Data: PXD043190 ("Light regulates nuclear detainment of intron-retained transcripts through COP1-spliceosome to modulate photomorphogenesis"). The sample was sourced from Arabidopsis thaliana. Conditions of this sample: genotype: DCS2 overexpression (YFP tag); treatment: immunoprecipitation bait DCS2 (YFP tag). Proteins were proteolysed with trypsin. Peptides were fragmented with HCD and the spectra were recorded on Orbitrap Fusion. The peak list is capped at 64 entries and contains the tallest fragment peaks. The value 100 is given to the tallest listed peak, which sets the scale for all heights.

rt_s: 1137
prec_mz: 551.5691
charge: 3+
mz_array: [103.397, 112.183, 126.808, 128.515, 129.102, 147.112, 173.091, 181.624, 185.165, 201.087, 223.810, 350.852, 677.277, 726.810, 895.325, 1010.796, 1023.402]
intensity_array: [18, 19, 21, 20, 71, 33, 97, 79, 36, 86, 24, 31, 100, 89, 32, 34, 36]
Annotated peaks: y1 at 147.112, y8 at 1023.402, y11 2+ at 677.277, y12 2+ at 726.810, b2 at 201.087, y1-H2O at 129.102, a2 at 173.091
Best candidate: AEVSDKQEDDEMEK (confidence 90%)
Modifications: none | Calculated mass: 1651.6883 Da | Precursor mass error: -1.7 ppm | Neutral mass: 1651.685 Da | Specificity: one end was not made by the enzyme